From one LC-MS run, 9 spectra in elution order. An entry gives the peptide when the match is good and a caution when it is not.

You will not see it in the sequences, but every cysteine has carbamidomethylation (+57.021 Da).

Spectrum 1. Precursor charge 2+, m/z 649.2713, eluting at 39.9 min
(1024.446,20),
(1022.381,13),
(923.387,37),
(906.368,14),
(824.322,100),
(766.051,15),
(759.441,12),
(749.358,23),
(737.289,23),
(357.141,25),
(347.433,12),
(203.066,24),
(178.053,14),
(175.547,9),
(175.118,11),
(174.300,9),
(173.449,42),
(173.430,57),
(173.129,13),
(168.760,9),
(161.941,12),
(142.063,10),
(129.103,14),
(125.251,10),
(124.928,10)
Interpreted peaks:
mz,ion
175.118,y1
203.066,b2
357.141,b4-H2O
737.289,y6
824.322,y7
906.368,y8-NH3
923.387,y8
1024.446,y9
Candidates, best first:
1) SDATVSSDNMDR	0.99

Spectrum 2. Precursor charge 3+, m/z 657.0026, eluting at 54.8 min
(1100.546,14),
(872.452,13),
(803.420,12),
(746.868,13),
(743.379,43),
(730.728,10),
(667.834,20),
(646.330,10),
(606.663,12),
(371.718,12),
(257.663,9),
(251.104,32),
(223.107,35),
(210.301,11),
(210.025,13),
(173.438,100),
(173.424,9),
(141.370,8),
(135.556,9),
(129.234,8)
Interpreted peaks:
mz,ion
223.107,a2
251.104,b2
646.330,y6
667.834,y12++
743.379,y7
746.868,y14++
1100.546,y10
Candidates, best first:
1) SYILASPHTQQPGQGTQR	0.90

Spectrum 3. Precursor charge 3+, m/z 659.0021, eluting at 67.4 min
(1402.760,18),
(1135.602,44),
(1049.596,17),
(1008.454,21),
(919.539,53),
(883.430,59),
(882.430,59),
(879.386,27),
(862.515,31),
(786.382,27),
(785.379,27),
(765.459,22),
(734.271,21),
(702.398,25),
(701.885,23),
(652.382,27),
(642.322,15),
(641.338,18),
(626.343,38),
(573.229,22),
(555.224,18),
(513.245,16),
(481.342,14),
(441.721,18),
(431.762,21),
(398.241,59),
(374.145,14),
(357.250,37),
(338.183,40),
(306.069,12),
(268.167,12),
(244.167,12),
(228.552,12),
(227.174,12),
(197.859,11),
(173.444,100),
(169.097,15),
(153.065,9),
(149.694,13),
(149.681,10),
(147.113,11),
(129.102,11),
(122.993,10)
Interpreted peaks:
mz,ion
129.102,y1-H2O
147.113,y1
268.167,PAV internal
357.250,y3
431.762,y8++
555.224,b5-H2O
573.229,b5
652.382,y6
701.885,y14++
765.459,y7
862.515,y8
919.539,y9
1135.602,y11
1402.760,y14
Candidates, best first:
1) NDQNTPAVSEGPLASHPIK	0.90

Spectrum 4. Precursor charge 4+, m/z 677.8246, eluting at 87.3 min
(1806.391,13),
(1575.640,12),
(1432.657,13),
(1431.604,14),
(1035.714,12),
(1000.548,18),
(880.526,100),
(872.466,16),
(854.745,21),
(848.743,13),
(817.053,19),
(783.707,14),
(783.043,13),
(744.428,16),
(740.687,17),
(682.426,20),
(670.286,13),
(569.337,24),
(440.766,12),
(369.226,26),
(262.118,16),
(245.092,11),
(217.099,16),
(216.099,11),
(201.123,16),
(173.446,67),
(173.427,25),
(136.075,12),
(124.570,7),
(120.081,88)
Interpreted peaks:
mz,ion
120.081,immonium F
136.075,immonium Y
201.123,TV internal
216.099,NT internal
245.092,b2-NH3
262.118,b2
369.226,y3
440.766,y8++
569.337,y5
682.426,y6
880.526,y8
1000.548,y9-NH3
Candidates, best first:
1) FNTQCTRPDCTFYHPTITVPPR	0.60

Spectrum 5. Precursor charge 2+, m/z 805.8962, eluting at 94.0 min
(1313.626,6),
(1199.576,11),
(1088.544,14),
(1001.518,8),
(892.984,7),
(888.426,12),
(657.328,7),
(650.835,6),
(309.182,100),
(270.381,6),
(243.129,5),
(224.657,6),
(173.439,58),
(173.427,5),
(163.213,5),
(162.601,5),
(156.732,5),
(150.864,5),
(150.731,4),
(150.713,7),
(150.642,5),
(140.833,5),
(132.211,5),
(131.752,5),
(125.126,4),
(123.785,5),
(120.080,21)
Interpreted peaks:
mz,ion
657.328,y11++
888.426,y7
1001.518,y8
1088.544,y9
1199.576,y10-NH3
1313.626,y11
Candidates, best first:
1) EPAPQSIDVCELPR	0.90

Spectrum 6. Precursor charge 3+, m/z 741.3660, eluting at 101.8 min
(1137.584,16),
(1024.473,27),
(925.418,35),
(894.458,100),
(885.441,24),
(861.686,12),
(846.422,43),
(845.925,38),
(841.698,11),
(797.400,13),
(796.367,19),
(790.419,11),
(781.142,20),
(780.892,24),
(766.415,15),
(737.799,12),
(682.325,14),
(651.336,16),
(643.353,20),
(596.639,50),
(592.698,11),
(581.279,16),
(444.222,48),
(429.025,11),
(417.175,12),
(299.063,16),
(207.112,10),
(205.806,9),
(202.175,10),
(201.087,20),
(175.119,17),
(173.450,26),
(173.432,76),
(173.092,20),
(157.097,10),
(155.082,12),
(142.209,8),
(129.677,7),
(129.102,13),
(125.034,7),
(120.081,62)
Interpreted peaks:
mz,ion
120.081,immonium F
155.082,PG internal
173.092,a2
175.119,y1
201.087,b2
417.175,b4-H2O
444.222,y4
581.279,y5
682.325,y6
796.367,y7
797.400,y15++
845.925,y16++
846.422,y16++ 13C
885.441,y17-H2O++
894.458,y17++
925.418,y8
1024.473,y9
1137.584,y10
Candidates, best first:
1) EAFSPPNAGTLLVENTHPGDR	0.99

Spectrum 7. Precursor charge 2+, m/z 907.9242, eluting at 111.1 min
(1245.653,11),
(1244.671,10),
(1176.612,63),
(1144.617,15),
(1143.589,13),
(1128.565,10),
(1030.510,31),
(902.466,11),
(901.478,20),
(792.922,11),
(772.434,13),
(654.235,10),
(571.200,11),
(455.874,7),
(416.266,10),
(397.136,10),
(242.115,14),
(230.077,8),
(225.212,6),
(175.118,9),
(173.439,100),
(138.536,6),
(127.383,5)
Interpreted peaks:
mz,ion
175.118,y1
416.266,y3
571.200,b5
654.235,b6-H2O
772.434,y6
901.478,y7
1030.510,y8
1143.589,y9
1244.671,y10
Candidates, best first:
1) (pyro)-QTDNETLEEQDIQLR	0.99

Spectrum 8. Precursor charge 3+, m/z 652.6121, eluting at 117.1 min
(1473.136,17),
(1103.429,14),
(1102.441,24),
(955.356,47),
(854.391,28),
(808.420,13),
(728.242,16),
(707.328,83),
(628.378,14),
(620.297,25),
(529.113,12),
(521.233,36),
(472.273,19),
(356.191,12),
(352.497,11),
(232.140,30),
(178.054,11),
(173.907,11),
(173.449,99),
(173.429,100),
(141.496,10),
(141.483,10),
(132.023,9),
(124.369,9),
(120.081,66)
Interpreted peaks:
mz,ion
120.081,immonium F
232.140,y2
521.233,y5
620.297,y6
707.328,y7
728.242,b6
854.391,y8
955.356,b8
1102.441,b9
Candidates, best first:
1) DDMDHNLNFFSVSSDGR	0.90

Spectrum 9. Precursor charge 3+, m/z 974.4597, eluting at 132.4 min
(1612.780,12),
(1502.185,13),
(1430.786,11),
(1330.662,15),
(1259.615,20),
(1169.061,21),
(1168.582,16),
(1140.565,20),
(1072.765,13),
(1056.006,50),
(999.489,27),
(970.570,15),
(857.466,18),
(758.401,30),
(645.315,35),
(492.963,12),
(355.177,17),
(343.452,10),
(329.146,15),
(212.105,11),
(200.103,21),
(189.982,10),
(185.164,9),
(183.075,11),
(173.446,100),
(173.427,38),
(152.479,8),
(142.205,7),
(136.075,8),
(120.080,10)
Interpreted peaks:
mz,ion
183.075,b2-NH3
200.103,b2
212.105,PN internal
329.146,b3
355.177,APW internal
645.315,y5
758.401,y6
857.466,y7
1056.006,y19++
1168.582,y22++
1259.615,y10
1330.662,y11
1612.780,y14
Candidates, best first:
1) AQEADAGPAPWASGPNAACELVLTTMHR	0.90

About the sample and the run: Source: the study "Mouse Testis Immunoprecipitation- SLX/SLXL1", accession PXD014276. Derived from Mus musculus. Testis lysate IP with SLX/SLXL1 antibody on protein A Dynabeads, on-bead trypsin digestion, C18 desalting, nano LC (C18 50 cm, 180 min gradient), Orbitrap Fusion, data-dependent CID. Digestion was done with trypsin. Spectra were acquired by HCD fragmentation.